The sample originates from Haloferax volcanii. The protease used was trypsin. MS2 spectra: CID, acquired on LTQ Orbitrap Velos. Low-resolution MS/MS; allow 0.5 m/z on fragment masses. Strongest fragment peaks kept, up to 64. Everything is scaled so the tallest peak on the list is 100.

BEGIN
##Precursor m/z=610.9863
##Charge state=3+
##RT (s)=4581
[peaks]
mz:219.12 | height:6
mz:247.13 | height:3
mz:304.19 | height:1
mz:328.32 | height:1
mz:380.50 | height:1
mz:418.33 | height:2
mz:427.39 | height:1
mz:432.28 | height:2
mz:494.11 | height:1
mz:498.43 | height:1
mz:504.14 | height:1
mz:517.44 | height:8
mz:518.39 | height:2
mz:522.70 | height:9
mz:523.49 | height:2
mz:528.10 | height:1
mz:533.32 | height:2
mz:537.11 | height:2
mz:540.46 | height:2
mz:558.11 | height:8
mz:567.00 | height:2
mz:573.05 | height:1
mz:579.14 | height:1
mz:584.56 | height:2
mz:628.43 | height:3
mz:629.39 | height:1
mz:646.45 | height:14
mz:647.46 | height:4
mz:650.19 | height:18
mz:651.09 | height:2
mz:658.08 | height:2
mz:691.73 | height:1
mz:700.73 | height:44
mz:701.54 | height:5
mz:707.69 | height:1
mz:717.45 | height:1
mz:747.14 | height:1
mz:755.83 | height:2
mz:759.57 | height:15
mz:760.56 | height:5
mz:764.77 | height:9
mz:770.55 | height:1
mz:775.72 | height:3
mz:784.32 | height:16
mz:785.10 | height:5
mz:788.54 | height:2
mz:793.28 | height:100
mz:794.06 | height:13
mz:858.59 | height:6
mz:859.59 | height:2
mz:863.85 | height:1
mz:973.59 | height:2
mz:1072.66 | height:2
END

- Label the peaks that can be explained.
  219.12  a2
247.13  b2
418.33  y3
517.44  y4
518.39  y4 13C
522.70  y9(2+)
533.32  b5
537.11  b11(2+)
558.11  y10(2+)
646.45  y5 or b6
650.19  y12(2+)
658.08  b13(2+)
700.73  y13(2+)
759.57  y6
760.56  y6 13C
764.77  y14(2+) or b15(2+)
784.32  y15-H2O(2+)
793.28  y15(2+)
973.59  b10
1072.66  b11

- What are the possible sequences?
  DMGQTIAAGKVLEVNER (almost certain, 99%)

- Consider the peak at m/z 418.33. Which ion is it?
  m/z 418.33 is y3: the last 3 residues (NER), charge 1+.

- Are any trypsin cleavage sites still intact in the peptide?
  It contains 1, located after K10.

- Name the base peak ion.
  m/z 793.28: y15(2+), the last 15 residues (GQTIAAGKVLEVNER), charge 2+.

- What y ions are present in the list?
  y3, y4, y6, y9, y10, y12, y13 and y15.